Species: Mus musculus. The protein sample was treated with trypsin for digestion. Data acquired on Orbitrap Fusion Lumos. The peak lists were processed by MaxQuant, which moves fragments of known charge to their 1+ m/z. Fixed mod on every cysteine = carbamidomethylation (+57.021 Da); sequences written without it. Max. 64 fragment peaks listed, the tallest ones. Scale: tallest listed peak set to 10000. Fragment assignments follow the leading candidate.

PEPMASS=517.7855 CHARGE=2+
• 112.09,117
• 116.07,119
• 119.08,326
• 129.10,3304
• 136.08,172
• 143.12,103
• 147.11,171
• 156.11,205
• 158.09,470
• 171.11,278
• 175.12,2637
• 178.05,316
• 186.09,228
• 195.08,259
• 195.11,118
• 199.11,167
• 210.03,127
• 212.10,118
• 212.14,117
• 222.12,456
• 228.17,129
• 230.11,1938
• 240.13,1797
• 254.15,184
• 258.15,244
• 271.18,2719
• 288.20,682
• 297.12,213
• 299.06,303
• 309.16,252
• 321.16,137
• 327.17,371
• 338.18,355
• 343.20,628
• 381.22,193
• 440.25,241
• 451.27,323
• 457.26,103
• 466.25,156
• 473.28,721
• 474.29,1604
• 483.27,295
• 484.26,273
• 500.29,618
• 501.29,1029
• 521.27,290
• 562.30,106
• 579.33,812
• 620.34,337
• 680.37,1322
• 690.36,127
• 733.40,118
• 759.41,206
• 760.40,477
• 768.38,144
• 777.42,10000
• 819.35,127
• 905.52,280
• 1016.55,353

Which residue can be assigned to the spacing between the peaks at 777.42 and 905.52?
The spacing of 128.10 matches lysine (K), whose residue mass is 128.09.

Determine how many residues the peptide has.
Length: 8 residues.

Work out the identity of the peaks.
y1 +R	175.12
y2 +Y	338.18
y3 +I	451.27
y4 +Q	579.33
y5 +T	680.37
y6 +P	777.42
y7 +K	905.52
b2 +EK	258.15
y1-NH3	158.09
y2-NH3	321.16
y4-NH3	562.30
y6-H2O	759.41
y6-NH3	760.40
b2-H2O	240.13
internal PT-CO	171.11
internal PT	199.11
internal TQ-H2O	212.10
internal TQ	230.11
internal PTQ-H2O	309.16
internal PTQ	327.17
internal TQI	343.20
immonium R-NH3	112.09
immonium Y	136.08

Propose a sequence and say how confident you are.
EKPTQIYR
Estimated probability: 0.99

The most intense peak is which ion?
That's y6 at m/z 777.42, in other words the last 6 residues (PTQIYR), charge 1+.

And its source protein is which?
Polycomb protein Suz12 (Suz12, Q80U70), residues 93 to 100.